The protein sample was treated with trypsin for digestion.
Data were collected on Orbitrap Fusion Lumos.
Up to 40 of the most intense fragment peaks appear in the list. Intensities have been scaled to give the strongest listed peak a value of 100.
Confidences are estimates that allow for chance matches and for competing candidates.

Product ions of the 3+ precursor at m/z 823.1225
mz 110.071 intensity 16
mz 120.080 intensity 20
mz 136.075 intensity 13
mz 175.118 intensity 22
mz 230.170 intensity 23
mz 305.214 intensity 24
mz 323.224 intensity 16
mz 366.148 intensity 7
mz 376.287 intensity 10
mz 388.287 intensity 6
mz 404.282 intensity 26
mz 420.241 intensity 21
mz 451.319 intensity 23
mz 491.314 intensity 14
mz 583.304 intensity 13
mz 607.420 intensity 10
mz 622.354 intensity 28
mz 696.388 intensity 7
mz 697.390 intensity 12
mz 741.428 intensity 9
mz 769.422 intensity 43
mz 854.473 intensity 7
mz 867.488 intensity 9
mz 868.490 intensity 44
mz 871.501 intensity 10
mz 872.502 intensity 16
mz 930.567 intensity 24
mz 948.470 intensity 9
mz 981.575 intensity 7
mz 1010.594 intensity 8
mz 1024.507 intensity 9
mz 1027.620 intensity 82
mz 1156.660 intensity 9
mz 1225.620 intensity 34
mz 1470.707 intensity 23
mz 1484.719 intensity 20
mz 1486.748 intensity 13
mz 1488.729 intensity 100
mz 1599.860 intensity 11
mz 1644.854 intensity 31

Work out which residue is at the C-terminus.
R (arginine).

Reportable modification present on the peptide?
Yes, this peptide carries a TMTpro tag on the N-terminus and a TMTpro tag on K16.

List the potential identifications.
[TMTpro]-VSMFVLGTGDEPPPEK[TMTpro]R
How sure: very high

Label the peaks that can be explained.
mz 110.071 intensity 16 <?>
mz 120.080 intensity 20 <imm(F)>
mz 136.075 intensity 13 <?>
mz 175.118 intensity 22 <y1>
mz 230.170 intensity 23 <?>
mz 305.214 intensity 24 <intact tag>
mz 323.224 intensity 16 <?>
mz 366.148 intensity 7 <SMF internal>
mz 376.287 intensity 10 <a1>
mz 388.287 intensity 6 <?>
mz 404.282 intensity 26 <b1>
mz 420.241 intensity 21 <?>
mz 451.319 intensity 23 <?>
mz 491.314 intensity 14 <b2>
mz 583.304 intensity 13 <?>
mz 607.420 intensity 10 <y2>
mz 622.354 intensity 28 <b3>
mz 696.388 intensity 7 <?>
mz 697.390 intensity 12 <?>
mz 741.428 intensity 9 <a4>
mz 769.422 intensity 43 <b4>
mz 854.473 intensity 7 <?>
mz 867.488 intensity 9 <?>
mz 868.490 intensity 44 <b5>
mz 871.501 intensity 10 <?>
mz 872.502 intensity 16 <?>
mz 930.567 intensity 24 <y5>
mz 948.470 intensity 9 <?>
mz 981.575 intensity 7 <b6>
mz 1010.594 intensity 8 <y6-NH3>
mz 1024.507 intensity 9 <?>
mz 1027.620 intensity 82 <y6>
mz 1156.660 intensity 9 <y7>
mz 1225.620 intensity 34 <?>
mz 1470.707 intensity 23 <?>
mz 1484.719 intensity 20 <?>
mz 1486.748 intensity 13 <?>
mz 1488.729 intensity 100 <?>
mz 1599.860 intensity 11 <y12>
mz 1644.854 intensity 31 <?>